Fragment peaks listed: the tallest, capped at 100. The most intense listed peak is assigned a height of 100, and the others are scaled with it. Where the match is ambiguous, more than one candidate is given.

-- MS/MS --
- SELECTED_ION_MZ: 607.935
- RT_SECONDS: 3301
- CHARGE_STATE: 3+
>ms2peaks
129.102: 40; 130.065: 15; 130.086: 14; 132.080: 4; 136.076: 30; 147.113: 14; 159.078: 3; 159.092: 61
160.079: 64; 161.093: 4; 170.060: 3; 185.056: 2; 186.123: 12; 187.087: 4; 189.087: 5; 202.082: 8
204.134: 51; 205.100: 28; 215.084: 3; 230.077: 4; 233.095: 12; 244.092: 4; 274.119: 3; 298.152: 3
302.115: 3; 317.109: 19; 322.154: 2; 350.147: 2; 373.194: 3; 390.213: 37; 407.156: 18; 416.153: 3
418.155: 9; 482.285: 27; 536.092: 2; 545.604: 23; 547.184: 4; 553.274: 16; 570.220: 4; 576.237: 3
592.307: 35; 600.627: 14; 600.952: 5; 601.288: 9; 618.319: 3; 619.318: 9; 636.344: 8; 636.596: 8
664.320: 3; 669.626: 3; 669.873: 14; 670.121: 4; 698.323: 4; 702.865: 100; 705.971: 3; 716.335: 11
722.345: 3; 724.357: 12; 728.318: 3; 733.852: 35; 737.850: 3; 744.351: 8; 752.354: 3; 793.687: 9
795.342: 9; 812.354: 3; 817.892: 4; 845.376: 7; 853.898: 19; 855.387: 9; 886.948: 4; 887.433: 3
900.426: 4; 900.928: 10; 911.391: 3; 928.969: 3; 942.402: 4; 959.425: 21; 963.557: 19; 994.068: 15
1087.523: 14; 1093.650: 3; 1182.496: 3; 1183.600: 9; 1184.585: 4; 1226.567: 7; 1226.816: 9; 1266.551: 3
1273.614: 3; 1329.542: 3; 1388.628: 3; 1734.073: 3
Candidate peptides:
1. MTSNDWKNEYYWGK, probability 0.99
Mods: none | Elemental formula: C83H112N20O25S | Share of listed intensity explained: 42% | Bond coverage: 11 of 13 | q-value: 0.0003 | Protein match: Alpha-2-macroglobulin (DPMN_107739, A0A9D4K7I7) | Order not fixed by the main ion series: M1-T2, S3-N4
Identified fragments:
- y1-18, 129.102
- y1-17, 130.086
- Imm-Y, 136.076
- y1, 147.113
- Imm-W, 159.092
- y2-18, 186.123
- y2, 204.134
- a2, 205.100
- b2-18, 215.084
- b2, 233.095
- b3-18, 302.115
- internal SND, 317.109
- y3-17, 373.194
- y3, 390.213
- internal NEY, 407.156
- b4-18, 416.153
- internal TSND, 418.155
- y4, 553.274
- internal NEYY, 570.220
- y5, 716.335
- y12^2+, 795.342
- y6, 845.376
- p^2+, 911.391
- y7-17, 942.402
- y7, 959.425
- y8, 1087.523
- y9, 1273.614
- y10, 1388.628

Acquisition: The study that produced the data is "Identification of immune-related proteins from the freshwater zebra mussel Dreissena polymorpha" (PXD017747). This one is from Dreissena polymorpha. The digestion used trypsin. Recorded on Q Exactive HF.